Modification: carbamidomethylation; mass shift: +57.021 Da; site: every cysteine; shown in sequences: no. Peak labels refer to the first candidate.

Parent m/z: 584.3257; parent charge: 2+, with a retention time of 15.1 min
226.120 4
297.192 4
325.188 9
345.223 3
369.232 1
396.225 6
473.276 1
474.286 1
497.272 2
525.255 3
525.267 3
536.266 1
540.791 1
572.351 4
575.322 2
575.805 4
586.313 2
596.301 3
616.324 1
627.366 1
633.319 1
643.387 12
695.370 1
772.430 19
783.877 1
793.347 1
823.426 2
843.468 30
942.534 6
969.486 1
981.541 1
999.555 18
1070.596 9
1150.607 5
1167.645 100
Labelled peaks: 345.223 = y3 +LGR, 473.276 = y4 +Q, 572.351 = y5 +V, 643.387 = y6 +A, 772.430 = y7 +E, 843.468 = y8 +A, 942.534 = y9 +V, 999.555 = y10 +G, 1070.596 = y11 +A, 226.120 = b3 +PAG, 325.188 = b4 +V, 396.225 = b5 +A, 525.267 = b6 +E, 596.301 = b7 +A, 695.370 = b8 +V, 823.426 = b9 +Q, 981.541 = y10-H2O, 297.192 = a4, 497.272 = a6, 575.322 = p-H2O 2+, 575.805 = p-NH3 2+, 1167.645 = p
Sequences that fit: {"PAGVAEAVQLGR": 0.99}
Modified residues: none; Theoretical neutral mass: 1166.6408 Da; Bond coverage: 9 of 11; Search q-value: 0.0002; Protein: Heavy metal translocating P-type ATPase (Amuc_0876, B2UQH4); Location: 668-679; Organism: Akkermansia muciniphila; Residues the ladder does not order: L10-R12

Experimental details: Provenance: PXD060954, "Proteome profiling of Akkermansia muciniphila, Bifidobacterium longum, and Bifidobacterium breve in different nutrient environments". Sample from Akkermansia muciniphila ATCC BAA-835. Protein cleavage by trypsin. The data come from timsTOF Pro.